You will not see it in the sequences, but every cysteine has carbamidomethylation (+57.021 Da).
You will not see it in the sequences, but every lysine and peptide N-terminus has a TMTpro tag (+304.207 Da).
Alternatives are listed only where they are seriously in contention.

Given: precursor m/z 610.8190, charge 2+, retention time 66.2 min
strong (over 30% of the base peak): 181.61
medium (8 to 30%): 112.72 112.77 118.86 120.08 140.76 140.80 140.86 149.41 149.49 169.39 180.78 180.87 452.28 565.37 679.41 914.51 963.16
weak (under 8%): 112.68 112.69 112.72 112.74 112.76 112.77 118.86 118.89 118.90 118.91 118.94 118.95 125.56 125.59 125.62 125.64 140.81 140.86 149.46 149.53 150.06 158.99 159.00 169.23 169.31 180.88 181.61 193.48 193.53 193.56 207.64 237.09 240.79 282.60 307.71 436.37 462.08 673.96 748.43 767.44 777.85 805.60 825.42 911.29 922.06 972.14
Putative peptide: FLNSFASM (doubtful)
Labelled peaks: F immonium = 120.08, y1 = 150.06, y2 = 237.09, b1 = 452.28, b2 = 565.37, b3 = 679.41, b4-18 = 748.43

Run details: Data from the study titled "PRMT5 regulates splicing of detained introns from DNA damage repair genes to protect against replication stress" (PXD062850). Taxon: Homo sapiens. Sample details: material: Merkel cell carcinoma cells. Proteins were cut into peptides with trypsin. Setup: Orbitrap Eclipse, HCD.